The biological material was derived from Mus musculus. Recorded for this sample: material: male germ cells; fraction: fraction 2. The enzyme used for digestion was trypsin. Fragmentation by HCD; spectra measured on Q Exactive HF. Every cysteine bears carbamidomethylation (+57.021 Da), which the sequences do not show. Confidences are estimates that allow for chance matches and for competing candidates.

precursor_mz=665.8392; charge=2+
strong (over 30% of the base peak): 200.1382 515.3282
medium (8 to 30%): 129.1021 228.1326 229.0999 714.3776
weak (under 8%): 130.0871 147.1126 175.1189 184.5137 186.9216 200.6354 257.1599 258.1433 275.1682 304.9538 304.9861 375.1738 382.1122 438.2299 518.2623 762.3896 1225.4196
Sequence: NIM(+15.99)NKPEVNQK 99%
Modifications: oxidation on M3 | Monoisotopic mass: 1329.6711 Da | Share of listed intensity explained: 44% | Cleavages seen: 5 of 10 | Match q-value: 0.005 | Protein's organism: Mus musculus | Observed mass: 1329.664 Da
Peak assignments: [(147.1126, "y1"), (275.1682, "y2"), (714.3776, "y6"), (228.1326, "b2"), (375.1738, "b3"), (129.1021, "y1-H2O"), (130.0871, "y1-NH3"), (257.1599, "y2-H2O"), (258.1433, "y2-NH3"), (200.1382, "a2")]